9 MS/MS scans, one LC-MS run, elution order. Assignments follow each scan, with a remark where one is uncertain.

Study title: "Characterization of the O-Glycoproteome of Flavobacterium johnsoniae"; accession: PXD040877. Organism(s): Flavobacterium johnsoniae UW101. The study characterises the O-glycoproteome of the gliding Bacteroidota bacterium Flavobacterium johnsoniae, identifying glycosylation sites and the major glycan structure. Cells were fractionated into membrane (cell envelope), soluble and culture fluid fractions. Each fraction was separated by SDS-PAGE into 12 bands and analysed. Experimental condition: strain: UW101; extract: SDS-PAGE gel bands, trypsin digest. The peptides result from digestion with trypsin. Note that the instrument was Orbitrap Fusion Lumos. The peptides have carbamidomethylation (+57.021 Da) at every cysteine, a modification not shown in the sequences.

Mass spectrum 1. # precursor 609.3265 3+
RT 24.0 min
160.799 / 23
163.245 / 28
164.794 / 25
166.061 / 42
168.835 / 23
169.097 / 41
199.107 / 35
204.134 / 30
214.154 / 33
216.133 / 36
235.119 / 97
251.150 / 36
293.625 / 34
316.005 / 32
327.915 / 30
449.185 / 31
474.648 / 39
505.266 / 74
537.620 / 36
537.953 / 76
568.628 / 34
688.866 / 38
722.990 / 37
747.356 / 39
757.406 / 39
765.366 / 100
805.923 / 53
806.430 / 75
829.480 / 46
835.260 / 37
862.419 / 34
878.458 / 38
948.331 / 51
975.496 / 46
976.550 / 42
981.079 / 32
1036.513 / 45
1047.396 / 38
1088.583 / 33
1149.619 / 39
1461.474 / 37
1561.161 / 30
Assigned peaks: b2-NH3+ (199.107), y2+ (204.134), b2+ (216.133), y14+++ (505.266), y15+++ (537.620), y13++ (688.866), y7-H2O+ (747.356), y14++ (757.406), y7+ (765.366), y15++ (805.923), y15++ 13C (806.430), b8-H2O+ (829.480), y8+ (878.458), y10+ (1036.513), y11+ (1149.619)
Top candidate: SKPHLNIGTIGH[Oxidation]VDHGK (35%); SKPHLNIGTIGHVDH[Oxidation]GK (35%)

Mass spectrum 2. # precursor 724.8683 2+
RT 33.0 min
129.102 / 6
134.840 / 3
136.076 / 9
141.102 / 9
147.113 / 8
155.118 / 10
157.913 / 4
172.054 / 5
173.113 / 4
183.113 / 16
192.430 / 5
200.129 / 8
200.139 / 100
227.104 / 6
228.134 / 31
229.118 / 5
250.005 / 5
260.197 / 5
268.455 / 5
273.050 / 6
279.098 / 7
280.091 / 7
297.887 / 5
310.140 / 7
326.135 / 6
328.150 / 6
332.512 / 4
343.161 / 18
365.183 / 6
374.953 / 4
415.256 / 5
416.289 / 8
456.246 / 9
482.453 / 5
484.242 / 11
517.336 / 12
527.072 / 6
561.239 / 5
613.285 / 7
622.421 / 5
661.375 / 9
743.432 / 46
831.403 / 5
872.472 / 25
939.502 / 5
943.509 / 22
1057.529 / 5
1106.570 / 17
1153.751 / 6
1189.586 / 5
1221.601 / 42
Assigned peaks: nothing assigned
Top candidate: no confident match

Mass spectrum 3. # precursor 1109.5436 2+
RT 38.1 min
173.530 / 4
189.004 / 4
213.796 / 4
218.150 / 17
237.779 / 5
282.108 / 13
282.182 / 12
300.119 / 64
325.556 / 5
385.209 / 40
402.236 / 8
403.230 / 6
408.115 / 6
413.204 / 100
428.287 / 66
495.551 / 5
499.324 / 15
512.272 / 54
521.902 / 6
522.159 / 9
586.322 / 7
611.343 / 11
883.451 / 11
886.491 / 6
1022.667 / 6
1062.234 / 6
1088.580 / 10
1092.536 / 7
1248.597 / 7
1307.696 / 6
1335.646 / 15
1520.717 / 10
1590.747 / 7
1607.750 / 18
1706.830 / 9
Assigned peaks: y2+ (218.150), b3-H2O+ (282.108), int. LAP (282.182), b3+ (300.119), a4+ (385.209), b4+ (413.204), y4+ (428.287), y5+ (499.324), b5+ (512.272), b6+ (611.343), b9+ (883.451), y8+ (886.491), y10+ (1088.580), y11+ (1248.597), y12+ (1335.646), y14+ (1520.717), y15-NH3+ (1590.747), y15+ (1607.750), y16+ (1706.830)
Top candidate: [Delta:H(2)C(2)]-ASDLVVSNASCTTNCLAPLAK (90%)
Source protein: Glyceraldehyde-3-phosphate dehydrogenase (Fjoh_4590, A5FB24)

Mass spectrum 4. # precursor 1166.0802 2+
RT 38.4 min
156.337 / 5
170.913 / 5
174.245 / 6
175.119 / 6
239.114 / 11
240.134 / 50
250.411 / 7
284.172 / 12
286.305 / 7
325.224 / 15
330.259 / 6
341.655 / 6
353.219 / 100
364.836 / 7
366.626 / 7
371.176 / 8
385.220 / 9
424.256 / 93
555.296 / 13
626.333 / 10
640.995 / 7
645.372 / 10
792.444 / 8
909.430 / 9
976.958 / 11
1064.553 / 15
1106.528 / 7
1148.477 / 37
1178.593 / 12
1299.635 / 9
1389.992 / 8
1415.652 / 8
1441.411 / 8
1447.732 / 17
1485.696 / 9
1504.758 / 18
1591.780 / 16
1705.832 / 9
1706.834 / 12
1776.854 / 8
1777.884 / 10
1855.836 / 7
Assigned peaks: int. TH (239.114), b3+ (240.134), y2+ (284.172), a4+ (325.224), b4+ (353.219), y3+ (385.220), b5+ (424.256), b6+ (555.296), b7+ (626.333), y5+ (645.372), y6+ (792.444), y9+ (1064.553), y10+ (1178.593), y13+ (1447.732), y14+ (1504.758), y15+ (1591.780), y16+ (1705.832), y16+ 13C (1706.834), y17+ (1776.854)
Top candidate: [Delta:H(2)C(2)]-GGVLAMANSGPATNGSQFFITHK (90%)
Source protein: peptidylprolyl isomerase (Fjoh_2367, A5FHB9)

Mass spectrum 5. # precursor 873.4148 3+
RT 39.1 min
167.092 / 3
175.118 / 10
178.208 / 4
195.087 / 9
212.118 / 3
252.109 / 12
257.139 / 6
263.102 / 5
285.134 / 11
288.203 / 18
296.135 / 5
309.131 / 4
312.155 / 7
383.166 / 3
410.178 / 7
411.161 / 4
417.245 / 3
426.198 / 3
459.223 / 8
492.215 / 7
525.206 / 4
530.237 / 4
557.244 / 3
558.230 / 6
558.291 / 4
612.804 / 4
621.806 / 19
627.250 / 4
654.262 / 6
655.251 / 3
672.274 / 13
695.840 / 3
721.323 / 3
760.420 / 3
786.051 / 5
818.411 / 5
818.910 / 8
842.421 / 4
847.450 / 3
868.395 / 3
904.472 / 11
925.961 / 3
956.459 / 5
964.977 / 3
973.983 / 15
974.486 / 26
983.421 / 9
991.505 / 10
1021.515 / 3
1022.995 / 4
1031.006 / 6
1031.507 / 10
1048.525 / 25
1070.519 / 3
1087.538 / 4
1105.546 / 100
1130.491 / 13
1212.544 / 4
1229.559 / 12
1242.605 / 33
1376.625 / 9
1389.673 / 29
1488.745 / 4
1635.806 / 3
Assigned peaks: int. GH-CO (167.092), y1+ (175.118), int. GH (195.087), int. HN (252.109), int. FH-CO (257.139), b2+ (263.102), int. FH (285.134), y2+ (288.203), int. TGH (296.135), int. GHN (309.131), int. PVD (312.155), int. TGHN (410.178), int. N[Deamidated]TGH (411.161), y3+ (417.245), int. NPVD (426.198), int. PVDF (459.223), b9++ (492.215), a5+ (530.237), b5+ (558.230), int. PVDFV (558.291), y12-H2O++ (612.804), y12++ (621.806), b6-H2O+ (654.262), b6-NH3+ (655.251), b6+ (672.274), y6+ (760.420), y22+++ (786.051), y15++ (818.411), y15++ 13C (818.910), y7+ (847.450), b8+ (868.395), y8+ (904.472), y18-H2O++ (964.977), y18++ (973.983), y9-NH3+ (974.486), b9+ (983.421), y9+ (991.505), y19++ (1031.006), y10-NH3+ (1031.507), y10+ (1048.525), y11-H2O+ (1087.538), y11+ (1105.546), b10+ (1130.491), b11+ (1229.559), y12+ (1242.605), b12+ (1376.625), y13+ (1389.673), y14+ (1488.745), y15+ (1635.806)
Top candidate: FN[Deamidated]TGHNPVDFVFHGGSGSTLEEIR (95%)
Elemental formula: C116H168N32O38 | Source protein: Fructose-bisphosphate aldolase (Fjoh_1463, A5FJW7)

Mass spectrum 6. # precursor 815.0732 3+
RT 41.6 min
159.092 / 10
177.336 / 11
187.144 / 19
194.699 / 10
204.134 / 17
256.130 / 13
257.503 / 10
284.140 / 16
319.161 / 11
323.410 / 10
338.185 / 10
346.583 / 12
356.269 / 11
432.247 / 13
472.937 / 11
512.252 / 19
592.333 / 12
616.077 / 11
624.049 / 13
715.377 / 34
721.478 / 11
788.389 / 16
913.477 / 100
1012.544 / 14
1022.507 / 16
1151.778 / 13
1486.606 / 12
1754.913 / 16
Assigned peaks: W immonium (159.092), y2+ (204.134), int. PGT (256.130), int. PW (284.140), y3+ (319.161), int. THV (338.185), y4+ (432.247), int. PWLD (512.252), y6+ (715.377), y8+ (913.477), y9+ (1012.544)
Top candidate: SGPGTNGSQFFITHVPTPWLDGK (90%)
Elemental formula: C112H163N29O33 | Source protein: Peptidyl-prolyl cis-trans isomerase (Fjoh_2191, A5FHU6)

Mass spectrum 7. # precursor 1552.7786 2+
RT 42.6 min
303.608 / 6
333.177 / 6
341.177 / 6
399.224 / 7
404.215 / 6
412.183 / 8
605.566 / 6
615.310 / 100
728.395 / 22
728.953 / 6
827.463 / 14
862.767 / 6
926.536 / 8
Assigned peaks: y3+ (333.177), int. IGID (399.224), y4+ (404.215), int. PNAE (412.183), y6+ (615.310), y7+ (728.395), y8+ (827.463), y9+ (926.536)
Top candidate: IIGIDLGTTNSCVSVM[Oxidation]EGNEAVVIPNAEGK at M+1 (55%)

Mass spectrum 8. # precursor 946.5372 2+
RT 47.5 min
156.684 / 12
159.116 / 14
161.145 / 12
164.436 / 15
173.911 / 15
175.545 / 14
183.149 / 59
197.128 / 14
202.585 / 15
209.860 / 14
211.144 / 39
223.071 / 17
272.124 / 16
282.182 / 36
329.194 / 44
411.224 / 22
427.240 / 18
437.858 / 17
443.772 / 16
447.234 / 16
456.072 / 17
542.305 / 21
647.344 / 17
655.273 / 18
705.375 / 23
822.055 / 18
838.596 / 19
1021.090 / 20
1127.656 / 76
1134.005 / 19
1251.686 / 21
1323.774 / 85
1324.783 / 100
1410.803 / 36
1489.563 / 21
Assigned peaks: a2+ (183.149), int. PV (197.128), b2+ (211.144), int. AEA (272.124), b3+ (282.182), y3+ (329.194), b4+ (411.224), y5+ (542.305), y6+ (705.375), y10+ (1127.656), y12+ (1323.774), y12+ 13C (1324.783), y13+ (1410.803)
Top candidate: [Delta:H(2)C(2)]-AIAEASPVPVILYNVPGR (80%)

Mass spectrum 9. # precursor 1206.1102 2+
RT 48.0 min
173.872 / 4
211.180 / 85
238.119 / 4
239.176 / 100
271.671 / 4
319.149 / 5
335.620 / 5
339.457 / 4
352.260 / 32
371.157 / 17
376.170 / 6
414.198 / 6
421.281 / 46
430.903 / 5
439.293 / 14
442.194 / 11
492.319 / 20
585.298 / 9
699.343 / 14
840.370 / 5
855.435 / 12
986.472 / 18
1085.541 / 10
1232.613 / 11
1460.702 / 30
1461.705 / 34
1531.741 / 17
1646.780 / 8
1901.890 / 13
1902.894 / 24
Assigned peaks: a2+ (211.180), b2+ (239.176), b3+ (352.260), int. PSAD (371.157), int. PMF (376.170), b4-H2O+ (421.281), b4+ (439.293), int. PSADA (442.194), b5-H2O+ (492.319), y5+ (585.298), y6+ (699.343), y8+ (855.435), y9+ (986.472), y10+ (1085.541), y11+ (1232.613), y13+ (1460.702), y13+ 13C (1461.705), y14+ (1531.741), y15+ (1646.780), y18+ (1901.890), y18+ 13C (1902.894)
Top candidate: [Delta:H(2)C(2)]-VIISAPSADAPMFVMGVNHETAK (90%)
Source protein: Glyceraldehyde-3-phosphate dehydrogenase (Fjoh_4590, A5FB24)